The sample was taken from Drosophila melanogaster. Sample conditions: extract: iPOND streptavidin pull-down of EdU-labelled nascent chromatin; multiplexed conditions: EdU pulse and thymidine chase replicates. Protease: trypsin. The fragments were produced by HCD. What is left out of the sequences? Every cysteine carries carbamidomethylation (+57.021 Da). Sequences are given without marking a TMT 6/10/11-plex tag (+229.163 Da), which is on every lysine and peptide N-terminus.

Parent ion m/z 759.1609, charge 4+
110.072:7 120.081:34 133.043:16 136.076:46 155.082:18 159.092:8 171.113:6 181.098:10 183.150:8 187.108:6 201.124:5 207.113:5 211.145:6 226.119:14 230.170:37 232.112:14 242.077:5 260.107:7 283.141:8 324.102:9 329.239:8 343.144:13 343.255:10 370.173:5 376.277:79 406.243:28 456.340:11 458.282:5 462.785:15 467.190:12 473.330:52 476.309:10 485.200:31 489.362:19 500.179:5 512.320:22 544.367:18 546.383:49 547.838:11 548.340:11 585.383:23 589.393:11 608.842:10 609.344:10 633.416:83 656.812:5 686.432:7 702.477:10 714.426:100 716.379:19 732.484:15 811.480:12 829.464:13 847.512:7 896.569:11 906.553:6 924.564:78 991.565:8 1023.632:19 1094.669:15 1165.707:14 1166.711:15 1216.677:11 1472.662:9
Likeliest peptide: LLEEPLVAAYCVTEPGAGSDVSGIK (prob. 99%)
Modifications: only the fixed ones
Molecular formula: C129[13C]8H223N29[15N]2O43S
Precursor error: -0.0 ppm
Matched intensity: 71%
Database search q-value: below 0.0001
From protein: Medium-chain specific acyl-CoA dehydrogenase, mitochondrial (Mcad, Q9VSA3)
Organism: Drosophila melanogaster
Neutral mass: 3032.614 Da
Fragment ions: 376.277: y(1), 489.362: y(2), 546.383: y(3), 633.416: y(4), 732.484: y(5), 847.512: y(6), 991.565: y(8), 1216.677: y(11), 608.842: y(11)^2, 343.255: b(1), 456.340: b(2), 585.383: b(3), 714.426: b(4), 811.480: b(5), 924.564: b(6), 1023.632: b(7), 1094.669: b(8), 1165.707: b(9), 906.553: b(6)-H2O, 686.432: a(4), 896.569: a(6), 155.082: internal PG, 171.113: internal VA, 183.150: internal PL-CO, 187.108: internal VS, 201.124: internal VT, 211.145: internal PL, 226.119: internal PGA, 232.112: internal CV-CO, 260.107: internal CV, 283.141: internal PGAG, 324.102: internal YC, 370.173: internal PGAGS, 485.200: internal PGAGSD, 133.043: imm. C(cam), 136.076: imm. Y, 230.170: tag ion, 609.344: y(11)^2 isotope, 1166.711: b(9) isotope